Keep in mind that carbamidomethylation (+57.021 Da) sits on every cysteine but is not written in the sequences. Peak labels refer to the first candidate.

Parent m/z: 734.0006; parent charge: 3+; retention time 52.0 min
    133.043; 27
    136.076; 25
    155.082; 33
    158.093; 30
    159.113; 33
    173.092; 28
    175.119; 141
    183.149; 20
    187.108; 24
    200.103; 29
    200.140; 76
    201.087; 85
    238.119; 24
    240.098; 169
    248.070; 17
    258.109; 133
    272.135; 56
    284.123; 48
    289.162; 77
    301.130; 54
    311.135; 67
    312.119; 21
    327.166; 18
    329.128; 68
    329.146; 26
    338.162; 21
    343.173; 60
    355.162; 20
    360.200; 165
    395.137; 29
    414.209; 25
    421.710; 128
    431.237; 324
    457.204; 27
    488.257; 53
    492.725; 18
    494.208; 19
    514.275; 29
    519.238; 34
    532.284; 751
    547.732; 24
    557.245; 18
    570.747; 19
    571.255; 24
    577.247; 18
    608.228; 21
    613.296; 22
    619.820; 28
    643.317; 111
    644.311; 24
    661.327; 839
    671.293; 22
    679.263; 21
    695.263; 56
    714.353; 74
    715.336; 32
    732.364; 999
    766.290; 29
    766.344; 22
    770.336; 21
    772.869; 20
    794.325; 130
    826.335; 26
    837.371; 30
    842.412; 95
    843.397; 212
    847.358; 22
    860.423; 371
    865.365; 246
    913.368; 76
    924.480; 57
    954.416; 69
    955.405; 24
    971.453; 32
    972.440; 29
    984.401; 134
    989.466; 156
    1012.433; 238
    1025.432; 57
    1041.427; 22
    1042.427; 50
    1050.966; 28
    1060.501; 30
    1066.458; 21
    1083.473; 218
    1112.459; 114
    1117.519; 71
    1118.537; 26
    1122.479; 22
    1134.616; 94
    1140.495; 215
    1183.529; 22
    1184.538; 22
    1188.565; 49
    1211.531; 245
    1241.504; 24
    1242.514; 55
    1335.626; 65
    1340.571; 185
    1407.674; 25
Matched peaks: 175.119 is y1 +R; 289.162 is y2 +N; 360.200 is y3 +A; 431.237 is y4 +A; 532.284 is y5 +T; 661.327 is y6 +E; 732.364 is y7 +A; 860.423 is y8 +Q; 989.466 is y9 +E; 1060.501 is y10 +A; 1117.519 is y11 +G; 1188.565 is y12 +A; 1335.626 is y13 +F; 1050.966 is y19++; 187.108 is b2 +VS; 494.208 is b4 +CF; 794.325 is b6 +YH; 865.365 is b7 +A; 1012.433 is b8 +F; 1083.473 is b9 +A; 1140.495 is b10 +G; 570.747 is b10++; 1211.531 is b11 +A; 1340.571 is b12 +E; 770.336 is b14++ +QA; 158.093 is y1-NH3; 272.135 is y2-NH3; 343.173 is y3-NH3; 414.209 is y4-NH3; 514.275 is y5-H2O; 643.317 is y6-H2O; 714.353 is y7-H2O; 715.336 is y7-NH3; 842.412 is y8-H2O; 843.397 is y8-NH3; 421.710 is y8-H2O++; 971.453 is y9-H2O; 972.440 is y9-NH3; 329.128 is b3-H2O; 847.358 is b7-H2O; 1122.479 is b10-H2O; 159.113 is a2; 837.371 is a7; 1183.529 is a11; 155.082 is int. TA-H2O; 173.092 is int. TA; 200.103 is int. QA; 201.087 is int. AE; 240.098 is int. EQ-H2O; 248.070 is int. SC; 258.109 is int. EQ; 301.130 is int. YH; 311.135 is int. AEQ-H2O; 329.146 is int. AEQ; 395.137 is int. SCF; 519.238 is int. FYHA; 608.228 is int. CFYH; 133.043 is imm C(cam); 136.076 is imm Y; 1184.538 is a11 isotope
Possible identities:
#1 VSCFYHAFAGAEQAETAANR (99%)
Elemental formula: C95H138N28O31S; Calculated monoisotopic mass: 2198.9804 Da; Share of listed intensity explained: 83%; Cleavage: one end was not made by the enzyme; Stretches of unproven order: C3-F4, Y5-H6

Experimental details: Material from Mus musculus was analysed. Sample details: material: soleus muscle fiber sarcoplasm, laser-microdissected; extract: tryptic digest. The enzyme used for digestion was trypsin. Spectra were acquired on Q Exactive.